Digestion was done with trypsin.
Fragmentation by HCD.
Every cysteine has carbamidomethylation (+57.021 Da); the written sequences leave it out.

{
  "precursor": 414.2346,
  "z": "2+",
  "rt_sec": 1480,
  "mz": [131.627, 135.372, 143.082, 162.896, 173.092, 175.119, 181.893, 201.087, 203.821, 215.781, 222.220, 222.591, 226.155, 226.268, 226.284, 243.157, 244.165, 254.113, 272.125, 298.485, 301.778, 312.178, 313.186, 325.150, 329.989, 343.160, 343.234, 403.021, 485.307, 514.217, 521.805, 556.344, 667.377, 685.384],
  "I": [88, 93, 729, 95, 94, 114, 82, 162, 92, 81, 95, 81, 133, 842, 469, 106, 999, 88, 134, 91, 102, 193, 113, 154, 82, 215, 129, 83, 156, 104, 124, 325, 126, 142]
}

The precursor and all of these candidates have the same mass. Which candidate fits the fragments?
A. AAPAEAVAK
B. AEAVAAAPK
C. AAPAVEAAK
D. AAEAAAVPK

D = AAEAAAVPK. Number of matched b and y ions: 2 for A, 4 for B, 2 for C and 9 for D.

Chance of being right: 99%
Annotation:
mz,ion
143.082,b2
173.092,internal AE-CO
201.087,internal AE
226.155,y2-H2O
243.157,y5 2+
244.165,y2
254.113,b3-H2O
272.125,b3
313.186,internal AAAV
325.150,b4-H2O
343.160,b4
343.234,y3
485.307,y5
556.344,y6
667.377,y7-H2O
685.384,y7